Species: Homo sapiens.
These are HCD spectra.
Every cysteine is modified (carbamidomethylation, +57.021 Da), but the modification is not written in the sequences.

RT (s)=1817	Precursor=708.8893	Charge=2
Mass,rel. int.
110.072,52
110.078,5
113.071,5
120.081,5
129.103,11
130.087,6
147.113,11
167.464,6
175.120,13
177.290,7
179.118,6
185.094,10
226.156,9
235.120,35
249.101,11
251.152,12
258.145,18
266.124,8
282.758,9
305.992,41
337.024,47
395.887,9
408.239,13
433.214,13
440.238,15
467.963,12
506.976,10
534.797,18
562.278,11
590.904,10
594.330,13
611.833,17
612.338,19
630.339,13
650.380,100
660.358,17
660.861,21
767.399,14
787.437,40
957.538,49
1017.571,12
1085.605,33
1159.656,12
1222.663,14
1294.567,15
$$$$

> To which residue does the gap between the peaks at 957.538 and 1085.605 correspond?
The step is 128.067; glutamine (Q) has residue mass 128.059 and matches it.

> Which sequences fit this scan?
#1 PPHQGLHPIHQR (99%)

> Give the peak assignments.
110.072 imm(H) | 175.120 y1+ | 235.120 int PH | 251.152 int LH | 266.124 int HQ | 440.238 y3+ | 611.833 y10++ | 612.338 y10++ iso1 | 630.339 b6+ | 650.380 y5+ | 660.358 y11++ | 660.861 y11++ iso1 | 767.399 b7+ | 787.437 y6+ | 957.538 y8+ | 1085.605 y9+ | 1222.663 y10+

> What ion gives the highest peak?
m/z 650.380: y5+, the last 5 residues (PIHQR), charge 1+.

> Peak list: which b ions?
b6 and b7.

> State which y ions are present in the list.
y1, y3, y5, y6, y8, y9, y10 and y11.

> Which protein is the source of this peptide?
Spermatogenesis-associated protein 13 (SPATA13, Q96N96), residues 603 to 614.